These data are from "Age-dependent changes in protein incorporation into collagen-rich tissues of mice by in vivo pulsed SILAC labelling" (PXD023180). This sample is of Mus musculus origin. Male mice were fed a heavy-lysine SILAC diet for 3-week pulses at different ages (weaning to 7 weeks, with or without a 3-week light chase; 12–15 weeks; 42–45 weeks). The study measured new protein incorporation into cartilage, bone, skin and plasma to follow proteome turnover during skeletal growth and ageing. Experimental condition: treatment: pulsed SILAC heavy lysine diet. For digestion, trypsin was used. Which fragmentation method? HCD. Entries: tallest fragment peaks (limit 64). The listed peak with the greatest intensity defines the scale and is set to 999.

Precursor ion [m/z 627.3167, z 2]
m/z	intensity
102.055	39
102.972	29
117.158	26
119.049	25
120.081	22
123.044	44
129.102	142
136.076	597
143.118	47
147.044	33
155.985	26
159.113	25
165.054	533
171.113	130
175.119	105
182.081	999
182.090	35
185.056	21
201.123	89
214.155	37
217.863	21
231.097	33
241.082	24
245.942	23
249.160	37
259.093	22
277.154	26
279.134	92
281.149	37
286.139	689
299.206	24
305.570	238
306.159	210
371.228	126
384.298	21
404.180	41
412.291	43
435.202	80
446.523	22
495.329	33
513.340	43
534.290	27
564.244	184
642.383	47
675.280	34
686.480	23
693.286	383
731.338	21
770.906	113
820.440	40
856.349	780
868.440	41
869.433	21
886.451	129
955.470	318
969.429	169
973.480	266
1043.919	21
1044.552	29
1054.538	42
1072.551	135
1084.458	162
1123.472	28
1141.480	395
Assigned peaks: y1 at 182.081, immonium Y at 136.076, b9-H2O at 955.470, b9 at 973.480, b10 at 1072.551, b8 at 886.451, b6 at 642.383, b5 at 513.340, b4 at 412.291, b10-H2O at 1054.538, b8-H2O at 868.440, immonium E at 102.055, y2 at 281.149, b5-H2O at 495.329, a10 at 1044.552, b3 at 299.206, a4 at 384.298, b8-NH3 at 869.433
Leading candidate: KLGLTEEDSVY
Posterior probability: 0.99
Lower-ranked matches: none found
Modified residues: none | Formula: C55H88N12O21 | Share of listed intensity explained: 35% | Bonds covered: 7 of 10 | Protein: Calsequestrin-1 (Casq1, O09165) | Taxon: Mus musculus | Observed mass: 1252.619 Da